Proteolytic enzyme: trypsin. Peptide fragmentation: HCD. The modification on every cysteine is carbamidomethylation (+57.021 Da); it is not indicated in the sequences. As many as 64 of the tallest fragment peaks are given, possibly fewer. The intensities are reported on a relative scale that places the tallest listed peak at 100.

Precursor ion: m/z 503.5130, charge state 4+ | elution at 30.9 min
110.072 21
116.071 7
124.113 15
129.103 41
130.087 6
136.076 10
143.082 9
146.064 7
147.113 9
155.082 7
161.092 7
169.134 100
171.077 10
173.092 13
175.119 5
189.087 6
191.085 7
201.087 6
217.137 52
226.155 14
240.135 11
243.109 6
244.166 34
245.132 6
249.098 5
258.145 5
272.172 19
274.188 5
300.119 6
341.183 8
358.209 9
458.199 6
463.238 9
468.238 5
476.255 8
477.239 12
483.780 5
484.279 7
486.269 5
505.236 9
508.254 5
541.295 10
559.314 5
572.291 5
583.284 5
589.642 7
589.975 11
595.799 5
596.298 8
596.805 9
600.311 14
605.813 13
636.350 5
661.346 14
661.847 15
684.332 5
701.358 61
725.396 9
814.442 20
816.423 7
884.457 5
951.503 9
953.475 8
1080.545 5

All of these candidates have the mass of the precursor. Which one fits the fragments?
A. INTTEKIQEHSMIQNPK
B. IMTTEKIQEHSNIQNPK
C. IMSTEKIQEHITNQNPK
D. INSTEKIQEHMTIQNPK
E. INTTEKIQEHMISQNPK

Candidate C: IMSTEKIQEHITNQNPK. The b and y ions that match come to 4 for A, 6 for B, 14 for C, 4 for D and 4 for E.

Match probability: 0.99
Interpreted peaks: 110.072 immonium H | 129.103 y1-H2O+ | 130.087 y1-NH3+ | 147.113 y1+ | 161.092 int ST-CO | 171.077 int ST-H2O | 189.087 int ST | 217.137 a2+ | 226.155 y2-H2O+ | 240.135 int EK-H2O | 243.109 int NQ | 244.166 y2+ | 245.132 b2+ | 258.145 int EK | 341.183 y3-NH3+ | 358.209 y3+ | 458.199 int TNQN | 476.255 y8++ | 486.269 y4+ | 508.254 int IQEH | 583.284 y5-NH3+ | 589.642 y15+++ | 589.975 y15+++ M+1 | 595.799 y10-H2O++ | 596.298 y10-NH3++ | 600.311 y5+ | 661.346 y11++ | 661.847 y11++ M+1 | 684.332 y6-NH3+ | 701.358 y6+ | 725.396 y12++ | 814.442 y7+ | 951.503 y8+ | 1080.545 y9+